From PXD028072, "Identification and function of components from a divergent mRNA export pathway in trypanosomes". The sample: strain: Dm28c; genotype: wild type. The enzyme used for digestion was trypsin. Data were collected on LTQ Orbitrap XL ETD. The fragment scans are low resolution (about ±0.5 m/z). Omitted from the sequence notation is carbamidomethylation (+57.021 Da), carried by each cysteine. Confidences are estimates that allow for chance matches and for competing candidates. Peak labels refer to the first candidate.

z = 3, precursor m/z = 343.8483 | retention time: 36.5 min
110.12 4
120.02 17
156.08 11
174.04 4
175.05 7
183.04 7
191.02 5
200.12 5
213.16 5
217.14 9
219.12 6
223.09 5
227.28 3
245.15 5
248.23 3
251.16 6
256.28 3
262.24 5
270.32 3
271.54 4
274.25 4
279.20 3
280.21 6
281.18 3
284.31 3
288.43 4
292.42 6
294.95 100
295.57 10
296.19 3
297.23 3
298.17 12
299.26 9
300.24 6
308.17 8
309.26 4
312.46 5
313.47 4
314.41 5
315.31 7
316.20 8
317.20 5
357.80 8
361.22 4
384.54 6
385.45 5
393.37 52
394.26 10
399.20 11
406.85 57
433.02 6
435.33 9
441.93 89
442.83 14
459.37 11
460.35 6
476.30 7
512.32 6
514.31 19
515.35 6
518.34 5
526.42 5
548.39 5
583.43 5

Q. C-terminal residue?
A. R = arginine.

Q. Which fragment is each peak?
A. y1 (175.05) | y2 (262.24) | y3 (399.20) | y4 (512.32) | y7++ (393.37) | y8++ (441.93) | y8+++ (294.95) | b5 (518.34) | b3-H2O (298.17) | a2 (217.14) | immonium H (110.12) | immonium F (120.02)

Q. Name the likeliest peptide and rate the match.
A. FPAMAIHSR (prob. 99%)

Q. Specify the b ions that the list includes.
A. b5.

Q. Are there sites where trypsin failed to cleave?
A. No missed cleavages.